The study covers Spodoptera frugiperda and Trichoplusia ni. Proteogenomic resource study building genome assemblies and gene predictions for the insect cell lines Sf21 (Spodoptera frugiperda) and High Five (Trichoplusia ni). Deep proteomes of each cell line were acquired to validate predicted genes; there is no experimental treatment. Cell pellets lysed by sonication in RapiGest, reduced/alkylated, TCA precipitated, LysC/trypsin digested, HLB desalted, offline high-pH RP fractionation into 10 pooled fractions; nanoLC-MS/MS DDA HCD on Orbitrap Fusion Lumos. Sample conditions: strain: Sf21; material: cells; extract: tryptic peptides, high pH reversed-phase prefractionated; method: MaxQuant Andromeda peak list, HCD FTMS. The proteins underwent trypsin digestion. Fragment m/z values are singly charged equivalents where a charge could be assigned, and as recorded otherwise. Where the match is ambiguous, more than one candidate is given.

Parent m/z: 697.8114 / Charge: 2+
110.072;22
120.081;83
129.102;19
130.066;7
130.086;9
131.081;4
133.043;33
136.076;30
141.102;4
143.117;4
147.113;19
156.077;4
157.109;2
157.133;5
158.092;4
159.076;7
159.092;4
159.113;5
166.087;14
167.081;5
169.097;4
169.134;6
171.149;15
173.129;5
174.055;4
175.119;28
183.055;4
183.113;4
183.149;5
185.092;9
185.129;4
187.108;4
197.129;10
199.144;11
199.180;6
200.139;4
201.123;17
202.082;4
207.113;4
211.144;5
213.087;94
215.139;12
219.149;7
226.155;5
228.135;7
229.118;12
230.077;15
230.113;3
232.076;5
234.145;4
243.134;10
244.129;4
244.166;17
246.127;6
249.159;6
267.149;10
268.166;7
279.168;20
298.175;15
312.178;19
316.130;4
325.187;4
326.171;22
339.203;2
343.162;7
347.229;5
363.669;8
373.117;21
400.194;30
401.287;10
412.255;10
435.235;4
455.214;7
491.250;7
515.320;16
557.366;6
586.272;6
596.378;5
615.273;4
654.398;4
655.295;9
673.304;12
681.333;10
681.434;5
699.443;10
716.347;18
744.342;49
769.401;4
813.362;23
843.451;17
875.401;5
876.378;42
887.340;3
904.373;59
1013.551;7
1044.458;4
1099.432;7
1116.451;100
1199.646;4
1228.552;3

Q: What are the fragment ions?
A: b9 (1116.45) | imm F (120.08) | b7 (904.37) | b6 (744.34) | a7 (876.38) | imm C(cam) (133.04) | b3 (400.19) | PDI internal (326.17) | C[+57.0215]PD internal (373.12) | y2 (279.17) | a6 (716.35) | y1 (166.09) | b5 (673.30) | b5-H2O (655.30) | b6-H2O²⁺ (363.67) | b9-NH3 (1099.43) | y4 (491.25) | b4 (586.27) | b10²⁺ (615.27) | imm W (159.09) | b7-NH3 (887.34)

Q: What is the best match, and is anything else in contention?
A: RQDWSAC[+57.0215]PDIF (prob. 99%)

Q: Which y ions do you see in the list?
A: y1, y2 and y4.

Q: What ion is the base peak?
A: You are looking at b9 at m/z 1116.451, which corresponds to the first 9 residues (RQDWSACPD), charge 1+.

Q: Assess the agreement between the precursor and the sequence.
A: The m/z calculates to 697.8115, so the error is -0.2 ppm.

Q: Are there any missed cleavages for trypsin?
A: The count is 1, after R1.